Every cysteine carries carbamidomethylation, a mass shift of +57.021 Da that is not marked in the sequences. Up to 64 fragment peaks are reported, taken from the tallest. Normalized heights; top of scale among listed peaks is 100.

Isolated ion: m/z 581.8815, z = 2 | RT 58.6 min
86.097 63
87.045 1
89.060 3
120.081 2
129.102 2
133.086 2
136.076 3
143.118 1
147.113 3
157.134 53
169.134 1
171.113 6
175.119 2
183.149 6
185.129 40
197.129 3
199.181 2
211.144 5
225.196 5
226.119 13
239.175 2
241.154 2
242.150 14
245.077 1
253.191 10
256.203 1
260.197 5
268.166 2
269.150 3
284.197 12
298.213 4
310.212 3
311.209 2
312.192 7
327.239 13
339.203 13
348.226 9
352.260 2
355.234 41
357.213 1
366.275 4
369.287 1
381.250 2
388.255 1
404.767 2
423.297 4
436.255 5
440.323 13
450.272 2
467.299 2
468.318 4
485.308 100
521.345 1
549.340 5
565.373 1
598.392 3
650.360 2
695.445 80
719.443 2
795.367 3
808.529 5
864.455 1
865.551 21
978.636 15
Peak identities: [(86.10, "imm(L/I)"), (129.10, "y1-H2O+"), (143.12, "internal-LG-CO"), (147.11, "y1+"), (157.13, "a2+"), (171.11, "internal-LG"), (183.15, "internal-LP-CO"), (185.13, "b2+"), (211.14, "internal-LP"), (226.12, "internal-PQ"), (242.15, "internal-QI"), (260.20, "y2+"), (268.17, "internal-GLP"), (284.20, "internal-ILG"), (298.21, "b3+"), (327.24, "a4+"), (339.20, "internal-IPQ"), (348.23, "y6++"), (355.23, "b4+"), (381.25, "internal-LGLP"), (388.26, "y3+"), (404.77, "y7++"), (436.26, "internal-PIPQ"), (440.32, "a5+"), (467.30, "y4-H2O+"), (468.32, "b5+"), (485.31, "y4+"), (549.34, "internal-PIPQI"), (565.37, "b6+"), (598.39, "y5+"), (695.45, "y6+"), (808.53, "y7+"), (865.55, "y8+"), (978.64, "y9+")]
Putative peptide: AILGLPIPQIK (prob. 99%)
Share of listed intensity explained: 88%; Cleavages seen: 9 of 10; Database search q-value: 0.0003; Source protein: Formate-dependent phosphoribosylglycinamide formyltransferase (purT, Q55336); Organism: Synechocystis sp.; Observed mass: 1161.748 Da; Order not fixed by the main ion series: A1-I2

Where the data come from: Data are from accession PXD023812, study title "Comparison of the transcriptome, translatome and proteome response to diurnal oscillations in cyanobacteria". Sample from Synechocystis sp. PCC 6803 substr. GT-I. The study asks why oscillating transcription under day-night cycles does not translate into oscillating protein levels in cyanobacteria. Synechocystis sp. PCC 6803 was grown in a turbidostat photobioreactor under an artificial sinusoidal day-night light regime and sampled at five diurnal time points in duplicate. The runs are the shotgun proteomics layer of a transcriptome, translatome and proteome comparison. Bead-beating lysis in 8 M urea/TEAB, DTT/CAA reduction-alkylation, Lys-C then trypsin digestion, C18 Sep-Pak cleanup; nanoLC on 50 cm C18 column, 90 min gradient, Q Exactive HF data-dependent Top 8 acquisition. The sample: strain: PCC 6803 substrain GT-I; material: cells; medium: BG-11; setting: turbidostat photobioreactor, artificial day-night light regime, 7% CO2. Peptides were generated by digestion with trypsin. Spectra were acquired by HCD fragmentation; the instrument was Q Exactive HF.